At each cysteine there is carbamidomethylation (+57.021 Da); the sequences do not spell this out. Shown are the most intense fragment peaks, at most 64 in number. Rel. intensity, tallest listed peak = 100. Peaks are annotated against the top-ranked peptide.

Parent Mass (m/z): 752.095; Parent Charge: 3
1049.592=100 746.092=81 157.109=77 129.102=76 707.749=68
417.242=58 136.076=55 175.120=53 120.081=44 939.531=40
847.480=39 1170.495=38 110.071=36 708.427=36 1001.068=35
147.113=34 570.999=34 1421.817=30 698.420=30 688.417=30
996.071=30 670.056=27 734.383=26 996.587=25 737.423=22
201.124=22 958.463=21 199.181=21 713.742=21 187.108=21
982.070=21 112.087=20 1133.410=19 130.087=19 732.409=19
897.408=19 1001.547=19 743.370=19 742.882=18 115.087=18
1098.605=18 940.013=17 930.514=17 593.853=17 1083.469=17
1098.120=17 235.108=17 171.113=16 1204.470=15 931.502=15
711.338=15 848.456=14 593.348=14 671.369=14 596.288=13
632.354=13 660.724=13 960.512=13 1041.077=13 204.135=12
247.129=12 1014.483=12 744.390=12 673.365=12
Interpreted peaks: [(247.129, "y2+"), (744.390, "y7+"), (1421.817, "y13+"), (1001.068, "y19++"), (1049.592, "y20++"), (417.242, "b8++"), (930.514, "b9+"), (1041.077, "y20-NH3++"), (698.420, "b13-H2O++"), (847.480, "b16-NH3++"), (939.531, "b18-NH3++"), (996.071, "b19-NH3++"), (746.092, "parent-H2O+++"), (112.087, "immonium R-NH3")]
Peptide: RPPAAPSRPTIIRPAEPSLLD
Chance of being right: 0.90
Next best: none close
Elemental formula: C100H168N30O29; Calculated mass: 2253.2593 Da; Bond coverage: 6 of 20; Observed mass: 2253.263 Da

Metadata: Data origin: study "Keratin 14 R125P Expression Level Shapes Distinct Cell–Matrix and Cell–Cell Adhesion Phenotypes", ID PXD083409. Source species: Homo sapiens. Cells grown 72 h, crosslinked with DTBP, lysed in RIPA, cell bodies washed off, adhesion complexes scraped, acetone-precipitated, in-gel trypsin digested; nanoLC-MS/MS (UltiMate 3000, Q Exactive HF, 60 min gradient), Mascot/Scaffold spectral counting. Sample details: material: integrin adhesion complexes from keratinocytes; time: 72 h culture; extract: DTBP-crosslinked integrin adhesion complex isolation, in-gel trypsin digestion. The proteins had been digested by trypsin. Analysis was carried out on Q Exactive HF.